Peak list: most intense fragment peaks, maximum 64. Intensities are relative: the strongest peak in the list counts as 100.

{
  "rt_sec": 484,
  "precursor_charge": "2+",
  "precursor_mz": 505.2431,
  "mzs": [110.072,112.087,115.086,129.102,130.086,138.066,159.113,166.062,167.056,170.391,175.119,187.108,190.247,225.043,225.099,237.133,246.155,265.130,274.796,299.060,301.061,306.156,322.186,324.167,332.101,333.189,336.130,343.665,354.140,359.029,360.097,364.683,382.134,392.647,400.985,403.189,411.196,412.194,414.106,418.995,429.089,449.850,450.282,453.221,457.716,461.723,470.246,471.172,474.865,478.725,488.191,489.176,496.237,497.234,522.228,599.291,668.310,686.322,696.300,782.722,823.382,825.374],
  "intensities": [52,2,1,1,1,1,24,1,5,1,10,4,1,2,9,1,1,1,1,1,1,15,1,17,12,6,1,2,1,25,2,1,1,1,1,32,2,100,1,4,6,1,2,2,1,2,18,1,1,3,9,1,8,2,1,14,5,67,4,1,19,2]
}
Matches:
- SVHSEHSAR | almost certain
Molecular formula: C40H64N16O15; Calculated mass: 1008.4737 Da; Precursor mass error: -2.0 ppm; Intensity explained: 80%; Bonds covered: 8 of 8; Protein's organism: Homo sapiens; Precursor neutral mass: 1008.472 Da; Order not fixed by the main ion series: none
Peak labels: 175.12 -> y1; 246.16 -> y2; 333.19 -> y3; 470.25 -> y4; 599.29 -> y5; 686.32 -> y6; 343.67 -> y6²⁺; 823.38 -> y7; 412.19 -> y7²⁺; 461.72 -> y8²⁺; 187.11 -> b2; 324.17 -> b3; 411.20 -> b4; 453.22 -> y4-NH3; 668.31 -> y6-H2O; 403.19 -> y7-H2O²⁺; 306.16 -> b3-H2O; 522.23 -> b5-H2O; 159.11 -> a2; 496.24 -> parent-H2O²⁺; 225.10 -> internal HS; 237.13 -> internal VH; 336.13 -> internal HSE-H2O; 354.14 -> internal HSE; 110.07 -> H immonium; 112.09 -> R-NH3 immonium

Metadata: The sample analysed here came from Homo sapiens. Conditions of this sample: material: cell line; strain: OVISE. For digestion, trypsin was used. Which fragmentation method? HCD.